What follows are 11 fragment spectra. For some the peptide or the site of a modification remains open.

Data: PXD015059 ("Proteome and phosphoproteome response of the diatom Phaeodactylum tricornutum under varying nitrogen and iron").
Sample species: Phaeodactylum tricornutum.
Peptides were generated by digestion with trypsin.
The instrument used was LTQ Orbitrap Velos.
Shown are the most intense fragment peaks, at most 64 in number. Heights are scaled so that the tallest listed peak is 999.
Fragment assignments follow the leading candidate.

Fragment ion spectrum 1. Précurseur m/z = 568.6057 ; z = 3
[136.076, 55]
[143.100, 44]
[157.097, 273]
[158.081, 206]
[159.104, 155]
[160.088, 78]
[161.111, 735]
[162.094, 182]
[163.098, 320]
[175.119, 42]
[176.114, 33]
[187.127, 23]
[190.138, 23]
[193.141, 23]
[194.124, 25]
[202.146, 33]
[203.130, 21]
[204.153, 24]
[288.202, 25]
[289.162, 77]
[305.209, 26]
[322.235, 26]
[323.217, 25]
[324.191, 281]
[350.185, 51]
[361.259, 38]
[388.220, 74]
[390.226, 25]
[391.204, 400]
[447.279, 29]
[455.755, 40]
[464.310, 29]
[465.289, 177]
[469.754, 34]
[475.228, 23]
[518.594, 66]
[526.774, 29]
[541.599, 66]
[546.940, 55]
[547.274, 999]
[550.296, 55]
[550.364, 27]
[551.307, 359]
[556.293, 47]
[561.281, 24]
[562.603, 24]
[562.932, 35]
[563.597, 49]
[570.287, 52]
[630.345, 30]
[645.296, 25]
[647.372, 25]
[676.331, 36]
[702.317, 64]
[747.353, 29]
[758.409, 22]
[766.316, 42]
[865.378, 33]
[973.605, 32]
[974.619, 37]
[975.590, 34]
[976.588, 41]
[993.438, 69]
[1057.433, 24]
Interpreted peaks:
y1	175.12
y2	289.16
y7	766.32
y9	1057.43
b3	647.37
b3++	324.19
b4++	388.22
b5++	469.75
b7++	526.77
b8++	570.29
y6-CH4SO	645.30
y7-CH4SO	702.32
y8-CH4SO	865.38
y9-CH4SO	993.44
b3-NH3	630.35
b4-NH3	758.41
b8-H2O++	561.28
precursor-CH4SO+++	547.27
precursor-H2O+++	562.60
precursor-NH3+++	562.93
imm(Y)	136.08
cleaved tag	305.21
Best match: [iTRAQ8plex]-RADQYGGSM[Oxidation]ENR (confidence 0.90)
Molecular formula: C61[13C]7H110N23[15N]O25S; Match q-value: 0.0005

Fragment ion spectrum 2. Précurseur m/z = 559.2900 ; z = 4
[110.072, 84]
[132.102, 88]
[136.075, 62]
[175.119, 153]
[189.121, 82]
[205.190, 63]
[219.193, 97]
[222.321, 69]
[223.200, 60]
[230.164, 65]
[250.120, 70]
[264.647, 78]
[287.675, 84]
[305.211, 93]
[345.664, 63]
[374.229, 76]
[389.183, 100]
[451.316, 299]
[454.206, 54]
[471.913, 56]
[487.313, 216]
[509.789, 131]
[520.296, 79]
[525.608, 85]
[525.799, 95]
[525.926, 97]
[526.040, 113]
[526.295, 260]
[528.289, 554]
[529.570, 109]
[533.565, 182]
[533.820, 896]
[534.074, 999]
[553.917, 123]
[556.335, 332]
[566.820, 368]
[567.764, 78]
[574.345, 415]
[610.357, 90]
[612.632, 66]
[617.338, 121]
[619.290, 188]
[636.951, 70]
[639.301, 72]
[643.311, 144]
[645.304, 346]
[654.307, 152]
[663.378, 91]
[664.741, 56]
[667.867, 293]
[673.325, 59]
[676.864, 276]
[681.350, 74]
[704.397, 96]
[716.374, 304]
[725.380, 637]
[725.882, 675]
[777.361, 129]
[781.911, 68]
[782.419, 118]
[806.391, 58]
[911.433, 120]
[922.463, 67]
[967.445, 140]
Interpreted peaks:
y1	175.12
y5	528.29
y5++	264.65
y6	643.31
y8++	566.82
y9++	617.34
y10++	667.87
y11++	725.38
y12++	781.91
y11-H2O++	716.37
b2-H3PO4	487.31
b3-H3PO4	574.35
b3-H2O	654.31
cleaved tag	305.21
y11++ iso1	725.88
y12++ iso1	782.42
Best match: [iTRAQ8plex]-S[Phospho]ISIDTTGK[iTRAQ8plex]DPAGQR (confidence 0.85); or [iTRAQ8plex]-SIS[Phospho]IDTTGK[iTRAQ8plex]DPAGQR (confidence 0.05)
Molecular formula: C77[13C]14H157N26[15N]2O34P; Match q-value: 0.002; Organism: Phaeodactylum tricornutum

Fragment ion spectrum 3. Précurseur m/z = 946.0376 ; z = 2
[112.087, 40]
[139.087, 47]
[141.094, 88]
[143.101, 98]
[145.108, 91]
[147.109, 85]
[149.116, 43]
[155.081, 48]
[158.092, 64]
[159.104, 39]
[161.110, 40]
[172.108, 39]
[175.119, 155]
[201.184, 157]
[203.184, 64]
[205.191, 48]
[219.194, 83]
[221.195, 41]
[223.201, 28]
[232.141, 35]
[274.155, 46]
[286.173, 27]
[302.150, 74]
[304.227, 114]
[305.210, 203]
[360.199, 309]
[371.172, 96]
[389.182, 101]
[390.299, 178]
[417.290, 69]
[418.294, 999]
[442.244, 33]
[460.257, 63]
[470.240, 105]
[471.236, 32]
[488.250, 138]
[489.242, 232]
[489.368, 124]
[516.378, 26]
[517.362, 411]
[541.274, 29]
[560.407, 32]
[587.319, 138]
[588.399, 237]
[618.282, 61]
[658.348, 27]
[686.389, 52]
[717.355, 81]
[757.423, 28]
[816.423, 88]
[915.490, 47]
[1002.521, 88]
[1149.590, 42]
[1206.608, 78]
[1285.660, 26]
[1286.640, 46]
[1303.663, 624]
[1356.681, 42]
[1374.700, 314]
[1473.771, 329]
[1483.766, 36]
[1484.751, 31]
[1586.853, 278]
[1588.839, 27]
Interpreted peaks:
y1	175.12
y2	232.14
y4	360.20
y5	489.24
y6	618.28
y7	717.36
y8	816.42
y9	915.49
y10	1002.52
y11	1149.59
y12	1206.61
y13	1303.66
y14	1374.70
y15	1473.77
b1	418.29
b2	517.36
b3	588.40
y1-NH3	158.09
y5-H2O	471.24
y13-H2O	1285.66
y13-NH3	1286.64
y14-H2O	1356.68
a1	390.30
a2	489.37
a3	560.41
int. PG	155.08
int. PGF	302.15
int. PGFS	389.18
int. PGFSV	488.25
int. PGFSVV	587.32
imm(R-NH3)	112.09
cleaved tag	305.21
Best match: [iTRAQ8plex]-LVAPGFSVVVEEGAGR (confidence 0.99)
Molecular formula: C78[13C]7H139N22[15N]O25; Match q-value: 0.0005; Organism: Phaeodactylum tricornutum

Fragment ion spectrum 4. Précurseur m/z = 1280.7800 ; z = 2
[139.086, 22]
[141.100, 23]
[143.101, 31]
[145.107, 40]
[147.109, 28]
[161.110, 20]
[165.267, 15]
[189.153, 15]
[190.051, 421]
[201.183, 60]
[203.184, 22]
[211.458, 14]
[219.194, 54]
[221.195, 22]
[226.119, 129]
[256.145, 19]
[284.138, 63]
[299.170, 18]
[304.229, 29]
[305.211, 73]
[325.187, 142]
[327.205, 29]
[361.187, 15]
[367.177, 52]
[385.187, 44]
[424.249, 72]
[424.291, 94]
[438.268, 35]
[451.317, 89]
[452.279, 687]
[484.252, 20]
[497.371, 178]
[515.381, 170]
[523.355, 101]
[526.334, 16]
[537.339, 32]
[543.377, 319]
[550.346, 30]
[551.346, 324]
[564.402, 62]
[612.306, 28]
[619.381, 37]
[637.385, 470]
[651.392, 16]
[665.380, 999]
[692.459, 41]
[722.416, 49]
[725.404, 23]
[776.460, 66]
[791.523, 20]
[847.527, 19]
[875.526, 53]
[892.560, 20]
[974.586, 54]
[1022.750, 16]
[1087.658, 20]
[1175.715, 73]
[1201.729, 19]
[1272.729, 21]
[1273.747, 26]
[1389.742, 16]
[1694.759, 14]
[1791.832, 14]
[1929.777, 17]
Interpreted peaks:
y1	451.32
y2	564.40
y3	692.46
y4	791.52
y5	892.56
y7	1175.72
b1	452.28
b2	551.35
b4	776.46
b5	875.53
b6	974.59
b8	1201.73
a1	424.29
a2	523.36
a5	847.53
int. LNA	299.17
int. VPQ	325.19
int. PWT-H2O	367.18
int. PWT	385.19
int. PWTV	484.25
int. PQVVL	537.34
cleaved tag	305.21
Best match: [iTRAQ8plex]-FVPQVVLNALPWTVQIK[iTRAQ8plex] (confidence 0.99)
Molecular formula: C109[13C]14H198N28[15N]2O28; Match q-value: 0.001; Organism: Phaeodactylum tricornutum

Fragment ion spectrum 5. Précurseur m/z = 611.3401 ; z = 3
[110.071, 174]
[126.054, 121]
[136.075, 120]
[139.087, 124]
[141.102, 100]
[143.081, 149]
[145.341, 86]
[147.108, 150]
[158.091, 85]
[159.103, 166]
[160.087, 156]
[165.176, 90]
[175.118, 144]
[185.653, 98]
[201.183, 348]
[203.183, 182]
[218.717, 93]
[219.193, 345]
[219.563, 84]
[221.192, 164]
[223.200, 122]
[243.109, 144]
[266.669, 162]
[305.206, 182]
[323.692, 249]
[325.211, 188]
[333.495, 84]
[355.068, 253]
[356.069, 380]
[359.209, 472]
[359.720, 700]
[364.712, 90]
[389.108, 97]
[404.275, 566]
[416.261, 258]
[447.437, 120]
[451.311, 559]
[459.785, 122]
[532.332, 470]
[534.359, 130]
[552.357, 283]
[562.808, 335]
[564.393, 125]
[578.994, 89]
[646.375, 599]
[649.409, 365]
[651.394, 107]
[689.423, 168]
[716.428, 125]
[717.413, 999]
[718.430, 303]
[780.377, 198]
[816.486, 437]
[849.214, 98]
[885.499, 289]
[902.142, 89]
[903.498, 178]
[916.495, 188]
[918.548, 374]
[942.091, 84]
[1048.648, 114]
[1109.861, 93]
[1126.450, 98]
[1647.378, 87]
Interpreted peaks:
y1	451.31
y2	552.36
y3	649.41
y3++	325.21
b1	404.28
b2	532.33
b3	646.38
b4	717.41
b6	903.50
y4-H3PO4	718.43
y4-H3PO4++	359.72
y5-H3PO4++	416.26
y6-H3PO4	918.55
b6-H2O	885.50
precursor++	916.50
cleaved tag	305.21
Best match: [iTRAQ8plex]-VQNAVSIS[Phospho]PTK[iTRAQ8plex] (confidence 0.99)
Molecular formula: C63[13C]14H135N20[15N]2O26P; Organism: Phaeodactylum tricornutum

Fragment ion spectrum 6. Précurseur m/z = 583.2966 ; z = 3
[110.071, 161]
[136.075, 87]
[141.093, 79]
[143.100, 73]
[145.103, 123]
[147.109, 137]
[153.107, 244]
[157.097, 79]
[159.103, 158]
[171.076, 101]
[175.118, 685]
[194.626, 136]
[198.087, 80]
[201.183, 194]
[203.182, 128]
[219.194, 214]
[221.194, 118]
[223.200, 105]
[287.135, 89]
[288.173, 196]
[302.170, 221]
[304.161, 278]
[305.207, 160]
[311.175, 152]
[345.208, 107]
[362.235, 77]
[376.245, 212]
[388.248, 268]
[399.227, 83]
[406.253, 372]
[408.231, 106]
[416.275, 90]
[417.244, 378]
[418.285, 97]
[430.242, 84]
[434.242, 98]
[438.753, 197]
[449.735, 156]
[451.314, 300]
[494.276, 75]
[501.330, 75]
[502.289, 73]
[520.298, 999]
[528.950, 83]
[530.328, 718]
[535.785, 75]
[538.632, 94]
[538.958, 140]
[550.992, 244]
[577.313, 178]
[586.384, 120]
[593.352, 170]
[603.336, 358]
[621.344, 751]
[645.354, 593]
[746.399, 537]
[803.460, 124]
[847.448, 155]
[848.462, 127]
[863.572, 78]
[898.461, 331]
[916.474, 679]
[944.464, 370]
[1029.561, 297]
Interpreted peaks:
y1	175.12
y2	304.16
y3	417.24
y4	530.33
y5	645.35
y6	746.40
y7	847.45
b1	406.25
b2	520.30
b3	621.34
y2-NH3	287.14
y3-H2O	399.23
y8-H3PO4	916.47
y9-H3PO4	1029.56
b2-H2O	502.29
b3-H2O	603.34
b5-H3PO4	803.46
a3	593.35
Best match: [iTRAQ8plex]-TNTLS[Phospho]TTDLIER (confidence 0.98)
Molecular formula: C63[13C]7H123N19[15N]O29P; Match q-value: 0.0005; Organism: Phaeodactylum tricornutum

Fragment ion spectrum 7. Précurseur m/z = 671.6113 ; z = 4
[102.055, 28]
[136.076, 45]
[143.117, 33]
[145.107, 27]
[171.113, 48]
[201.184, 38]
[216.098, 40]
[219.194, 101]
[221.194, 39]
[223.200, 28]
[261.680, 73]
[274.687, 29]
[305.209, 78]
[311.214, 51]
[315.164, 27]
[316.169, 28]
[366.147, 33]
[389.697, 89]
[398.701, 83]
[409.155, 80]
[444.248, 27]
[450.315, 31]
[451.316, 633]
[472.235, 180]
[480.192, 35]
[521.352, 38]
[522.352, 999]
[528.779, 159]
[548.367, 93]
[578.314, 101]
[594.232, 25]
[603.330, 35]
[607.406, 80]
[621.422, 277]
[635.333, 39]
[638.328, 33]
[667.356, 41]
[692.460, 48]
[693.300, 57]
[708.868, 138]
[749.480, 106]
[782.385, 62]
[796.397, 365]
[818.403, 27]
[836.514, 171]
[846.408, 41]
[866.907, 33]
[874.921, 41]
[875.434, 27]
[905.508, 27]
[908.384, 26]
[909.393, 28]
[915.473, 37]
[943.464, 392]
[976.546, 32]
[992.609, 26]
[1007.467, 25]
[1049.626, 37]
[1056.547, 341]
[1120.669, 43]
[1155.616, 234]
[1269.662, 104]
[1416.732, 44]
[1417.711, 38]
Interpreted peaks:
y1	451.32
y2	522.35
y2++	261.68
y3	621.42
y3++	311.21
y4	692.46
y5	749.48
y6	836.51
y8	992.61
y9	1049.63
y10	1120.67
b4	667.36
b5	796.40
b6	943.46
b7	1056.55
b8	1155.62
b9	1269.66
b10	1416.73
a6	915.47
int. AV-CO	143.12
int. AV	171.11
int. SGA	216.10
int. VSGA	315.16
int. FM[Oxidation]A	366.15
int. NFM[Oxidation]	409.16
int. NFM[Oxidation]A	480.19
imm(E)	102.06
cleaved tag	305.21
Best match: [iTRAQ8plex]-SSSTEFLVNFM[Oxidation]AGGVSGAVAK[iTRAQ8plex] (confidence 0.99)
Molecular formula: C104[13C]14H191N29[15N]2O37S; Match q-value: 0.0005; Organism: Phaeodactylum tricornutum

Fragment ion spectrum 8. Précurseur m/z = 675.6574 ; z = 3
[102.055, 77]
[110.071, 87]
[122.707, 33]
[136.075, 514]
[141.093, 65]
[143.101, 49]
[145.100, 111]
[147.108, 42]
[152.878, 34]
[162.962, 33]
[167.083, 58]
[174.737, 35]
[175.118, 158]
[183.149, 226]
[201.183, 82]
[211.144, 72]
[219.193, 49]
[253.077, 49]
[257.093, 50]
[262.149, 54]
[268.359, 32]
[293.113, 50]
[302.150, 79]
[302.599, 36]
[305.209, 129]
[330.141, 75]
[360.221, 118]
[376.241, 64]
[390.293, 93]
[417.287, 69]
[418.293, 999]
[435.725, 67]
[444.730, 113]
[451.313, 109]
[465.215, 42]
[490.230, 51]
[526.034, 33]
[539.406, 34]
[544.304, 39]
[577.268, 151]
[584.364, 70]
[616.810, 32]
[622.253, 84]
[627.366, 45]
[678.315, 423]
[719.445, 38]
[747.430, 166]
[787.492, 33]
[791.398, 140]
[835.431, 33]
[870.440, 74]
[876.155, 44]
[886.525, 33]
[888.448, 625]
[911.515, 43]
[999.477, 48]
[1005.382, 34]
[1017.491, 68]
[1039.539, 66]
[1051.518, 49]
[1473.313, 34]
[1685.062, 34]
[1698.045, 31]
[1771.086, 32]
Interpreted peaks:
y1	175.12
y2	262.15
y4	490.23
y5	577.27
y6	678.32
y7	791.40
y8	888.45
y8++	444.73
y9	1017.49
b1	418.29
y8-H2O	870.44
y8-H2O++	435.73
y9-H2O	999.48
b3-H3PO4	584.36
b4-H3PO4	747.43
b6-H3PO4	1039.54
a1	390.29
int. PL-CO	183.15
int. PL	211.14
int. YE	293.11
imm(E)	102.06
imm(Y)	136.08
cleaved tag	305.21
Best match: [iTRAQ8plex]-IPS[Phospho]YYEPLTSNNSR (confidence 0.99)
Molecular formula: C79[13C]7H134N22[15N]O31P; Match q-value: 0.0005; Organism: Phaeodactylum tricornutum

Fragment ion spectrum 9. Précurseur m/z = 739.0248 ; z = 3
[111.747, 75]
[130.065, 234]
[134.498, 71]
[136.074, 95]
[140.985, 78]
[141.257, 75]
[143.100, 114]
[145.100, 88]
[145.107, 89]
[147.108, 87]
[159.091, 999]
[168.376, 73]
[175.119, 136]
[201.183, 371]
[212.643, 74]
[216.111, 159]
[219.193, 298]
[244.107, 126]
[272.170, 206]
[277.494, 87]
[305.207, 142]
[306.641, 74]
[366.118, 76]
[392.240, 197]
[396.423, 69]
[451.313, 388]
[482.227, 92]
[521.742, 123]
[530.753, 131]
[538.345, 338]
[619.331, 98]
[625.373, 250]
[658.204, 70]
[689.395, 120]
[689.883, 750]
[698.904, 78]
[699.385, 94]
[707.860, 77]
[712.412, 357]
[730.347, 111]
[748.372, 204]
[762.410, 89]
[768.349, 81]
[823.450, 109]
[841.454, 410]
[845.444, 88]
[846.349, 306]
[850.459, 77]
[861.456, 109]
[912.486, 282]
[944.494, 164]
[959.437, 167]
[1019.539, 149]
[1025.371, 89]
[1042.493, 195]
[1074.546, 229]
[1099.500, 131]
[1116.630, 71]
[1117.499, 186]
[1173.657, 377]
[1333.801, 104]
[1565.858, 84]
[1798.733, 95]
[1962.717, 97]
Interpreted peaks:
y1	451.31
y2	538.35
y3	625.37
y4	712.41
y5	841.45
y6	912.49
b1	392.24
b5	846.35
b6	959.44
b8	1117.50
y5-H2O	823.45
b4-H3PO4	619.33
b5-H3PO4	748.37
b6-H3PO4	861.46
b8-H3PO4	1019.54
b8-H2O	1099.50
int. GW-CO	216.11
int. GW	244.11
imm(W)	159.09
Best match: [iTRAQ8plex]-SSS[Phospho]AELTGWAESSSK[iTRAQ8plex] (confidence 0.60); or [iTRAQ8plex]-SS[Phospho]SAELTGWAESSSK[iTRAQ8plex] (confidence 0.40)
Organism: Phaeodactylum tricornutum

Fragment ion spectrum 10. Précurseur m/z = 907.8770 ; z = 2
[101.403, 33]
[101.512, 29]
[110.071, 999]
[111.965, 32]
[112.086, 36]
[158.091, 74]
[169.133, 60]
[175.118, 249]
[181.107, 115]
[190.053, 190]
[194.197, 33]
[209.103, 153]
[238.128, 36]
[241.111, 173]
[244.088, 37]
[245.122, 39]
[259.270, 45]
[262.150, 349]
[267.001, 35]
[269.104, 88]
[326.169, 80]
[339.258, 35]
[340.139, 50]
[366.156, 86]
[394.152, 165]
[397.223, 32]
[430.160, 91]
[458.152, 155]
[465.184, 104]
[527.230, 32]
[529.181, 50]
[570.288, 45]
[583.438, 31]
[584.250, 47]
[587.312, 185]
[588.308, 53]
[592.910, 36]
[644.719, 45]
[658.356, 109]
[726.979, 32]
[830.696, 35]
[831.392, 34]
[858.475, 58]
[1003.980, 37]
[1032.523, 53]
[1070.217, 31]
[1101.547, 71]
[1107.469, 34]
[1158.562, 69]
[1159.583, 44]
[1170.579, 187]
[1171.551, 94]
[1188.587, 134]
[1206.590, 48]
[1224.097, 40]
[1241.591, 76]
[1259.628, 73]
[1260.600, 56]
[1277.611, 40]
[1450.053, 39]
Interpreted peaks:
y1	175.12
y2	262.15
y5	587.31
y6	658.36
y8	858.48
y10	1032.52
b1	190.05
b3	458.15
b4	529.18
y1-NH3	158.09
y2-NH3	245.12
y5-NH3	570.29
y11-H3PO4	1101.55
y12-H3PO4	1188.59
y13-H3PO4	1259.63
b3-CH4SO	394.15
a3	430.16
int. HA-CO	181.11
int. HA	209.10
int. MH-CO	241.11
int. MH	269.10
int. PVE	326.17
imm(H)	110.07
imm(R-NH3)	112.09
Best match: [Acetyl]-M[Oxidation]MHASS[Phospho]SSSIAPVESR (confidence 0.80); or [Acetyl]-M[Oxidation]MHAS[Phospho]SSSSIAPVESR (confidence 0.10); or [Acetyl]-M[Oxidation]MHASSSS[Phospho]SIAPVESR (confidence 0.05)
Organism: Phaeodactylum tricornutum

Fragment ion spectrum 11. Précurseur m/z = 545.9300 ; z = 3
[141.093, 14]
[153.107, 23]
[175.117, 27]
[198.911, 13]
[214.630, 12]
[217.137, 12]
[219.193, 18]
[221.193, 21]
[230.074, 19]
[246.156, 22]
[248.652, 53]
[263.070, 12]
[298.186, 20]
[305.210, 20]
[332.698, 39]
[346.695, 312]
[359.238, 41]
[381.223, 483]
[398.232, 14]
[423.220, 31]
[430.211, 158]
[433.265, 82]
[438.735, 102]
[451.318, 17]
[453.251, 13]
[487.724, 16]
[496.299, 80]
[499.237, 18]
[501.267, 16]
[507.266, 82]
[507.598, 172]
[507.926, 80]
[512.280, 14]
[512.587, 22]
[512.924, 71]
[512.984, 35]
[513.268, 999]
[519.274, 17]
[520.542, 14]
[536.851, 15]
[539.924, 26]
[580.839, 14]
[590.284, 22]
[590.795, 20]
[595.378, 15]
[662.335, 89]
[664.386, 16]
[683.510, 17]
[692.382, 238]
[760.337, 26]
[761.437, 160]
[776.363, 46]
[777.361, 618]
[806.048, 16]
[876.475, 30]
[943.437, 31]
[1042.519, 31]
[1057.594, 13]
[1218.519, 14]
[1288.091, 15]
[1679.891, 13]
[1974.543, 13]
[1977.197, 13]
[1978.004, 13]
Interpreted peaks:
y1	175.12
y2	246.16
y3	359.24
y4	496.30
y4++	248.65
y5	595.38
y5++	298.19
y7++	430.21
y8++	487.72
b1	433.27
b3	662.34
b4	777.36
y6-H3PO4	664.39
y6-H3PO4++	332.70
y7-H3PO4	761.44
y7-H3PO4++	381.22
y8-H3PO4	876.48
y8-H3PO4++	438.74
b4-NH3	760.34
b6-H3PO4	943.44
b7-H3PO4	1042.52
b8-H3PO4++	590.28
precursor-H3PO4+++	513.27
precursor-H2O+++	539.92
int. ND	230.07
cleaved tag	305.21
Best match: [iTRAQ8plex]-QNDDPS[Phospho]VHLAR (confidence 0.99)
Molecular formula: C58[13C]7H107N21[15N]O25P; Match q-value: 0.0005; Organism: Phaeodactylum tricornutum